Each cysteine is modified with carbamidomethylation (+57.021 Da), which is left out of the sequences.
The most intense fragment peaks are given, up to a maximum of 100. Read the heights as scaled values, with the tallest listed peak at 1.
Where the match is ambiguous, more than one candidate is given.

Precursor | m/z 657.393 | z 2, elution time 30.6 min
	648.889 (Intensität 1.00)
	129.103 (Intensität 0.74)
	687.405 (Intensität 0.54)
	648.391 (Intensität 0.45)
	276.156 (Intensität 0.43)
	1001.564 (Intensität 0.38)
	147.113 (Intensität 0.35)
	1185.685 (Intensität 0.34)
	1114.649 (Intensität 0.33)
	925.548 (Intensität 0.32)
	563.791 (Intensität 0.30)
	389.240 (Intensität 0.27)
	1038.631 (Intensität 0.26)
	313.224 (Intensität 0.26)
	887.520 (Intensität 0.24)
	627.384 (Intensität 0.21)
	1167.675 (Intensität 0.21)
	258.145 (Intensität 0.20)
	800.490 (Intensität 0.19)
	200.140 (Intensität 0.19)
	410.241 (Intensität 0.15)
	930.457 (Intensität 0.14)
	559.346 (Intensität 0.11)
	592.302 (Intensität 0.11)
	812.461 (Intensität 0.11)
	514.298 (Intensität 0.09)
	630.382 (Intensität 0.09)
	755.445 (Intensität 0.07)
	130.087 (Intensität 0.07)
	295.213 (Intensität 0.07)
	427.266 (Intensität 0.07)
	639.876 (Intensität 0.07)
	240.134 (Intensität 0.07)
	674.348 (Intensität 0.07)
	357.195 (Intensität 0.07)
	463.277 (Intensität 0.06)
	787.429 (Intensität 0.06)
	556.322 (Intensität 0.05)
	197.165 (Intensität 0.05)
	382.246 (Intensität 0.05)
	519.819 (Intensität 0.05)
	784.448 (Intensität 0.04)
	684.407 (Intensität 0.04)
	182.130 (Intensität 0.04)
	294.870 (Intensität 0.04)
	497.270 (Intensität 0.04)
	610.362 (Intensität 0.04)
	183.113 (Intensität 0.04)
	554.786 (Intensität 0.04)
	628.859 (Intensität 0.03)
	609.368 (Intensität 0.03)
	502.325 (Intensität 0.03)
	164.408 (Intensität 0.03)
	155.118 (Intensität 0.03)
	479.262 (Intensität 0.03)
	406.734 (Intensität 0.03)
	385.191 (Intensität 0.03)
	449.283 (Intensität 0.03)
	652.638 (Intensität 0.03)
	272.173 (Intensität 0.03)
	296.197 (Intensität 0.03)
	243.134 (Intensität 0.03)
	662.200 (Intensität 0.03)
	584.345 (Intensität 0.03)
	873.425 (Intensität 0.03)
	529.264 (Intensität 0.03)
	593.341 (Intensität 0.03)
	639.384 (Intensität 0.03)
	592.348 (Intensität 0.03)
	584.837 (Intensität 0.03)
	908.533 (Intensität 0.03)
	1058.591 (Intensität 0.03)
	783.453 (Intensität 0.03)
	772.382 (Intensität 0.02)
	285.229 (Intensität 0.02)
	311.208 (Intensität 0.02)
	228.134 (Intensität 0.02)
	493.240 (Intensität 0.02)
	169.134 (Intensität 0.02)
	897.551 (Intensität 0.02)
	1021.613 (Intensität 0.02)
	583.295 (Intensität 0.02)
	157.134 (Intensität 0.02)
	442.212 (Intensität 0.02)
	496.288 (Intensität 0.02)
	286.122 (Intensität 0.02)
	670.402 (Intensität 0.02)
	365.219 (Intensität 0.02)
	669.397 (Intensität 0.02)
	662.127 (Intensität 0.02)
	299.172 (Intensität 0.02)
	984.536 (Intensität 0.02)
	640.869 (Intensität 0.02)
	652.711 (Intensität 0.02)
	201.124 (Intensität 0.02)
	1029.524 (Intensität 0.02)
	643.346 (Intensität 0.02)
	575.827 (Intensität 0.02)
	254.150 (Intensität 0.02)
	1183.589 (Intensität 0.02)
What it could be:
1) KAINSLGAGIIEK	99%
Modifications: none | Explained intensity: 72% | Bond coverage: 12 of 12 | Precursor neutral mass: 1312.771 Da | Residues the ladder does not order: none
Fragment matches: 147.113 is y1, 276.156 is y2, 389.240 is y3, 502.325 is y4, 559.346 is y5, 630.382 is y6, 687.405 is y7, 800.490 is y8, 887.520 is y9, 1001.564 is y10, 1114.649 is y11, 1185.685 is y12, 593.341 is y12 2+, 200.140 is b2, 313.224 is b3, 427.266 is b4, 514.298 is b5, 627.384 is b6, 684.407 is b7, 755.445 is b8, 812.461 is b9, 406.734 is b9 2+, 925.548 is b10, 463.277 is b10 2+, 1038.631 is b11, 519.819 is b11 2+, 1167.675 is b12, 584.345 is b12 2+, 129.103 is y1-H2O, 130.087 is y1-NH3, 258.145 is y2-H2O, 669.397 is y7-H2O, 984.536 is y10-NH3, 584.837 is y12-NH3 2+, 182.130 is b2-H2O, 183.113 is b2-NH3, 295.213 is b3-H2O, 296.197 is b3-NH3, 410.241 is b4-NH3, 496.288 is b5-H2O, 497.270 is b5-NH3, 609.368 is b6-H2O, 610.362 is b6-NH3, 1021.613 is b11-NH3, 575.827 is b12-NH3 2+, 285.229 is a3, 897.551 is a10, 648.391 is prec-H2O 2+, 201.124 is internal SL, 228.134 is internal IN, 243.134 is internal IE, 299.172 is internal AIN

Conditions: Method used for fragmentation: HCD. No biological sample was used; the peptides were synthesised.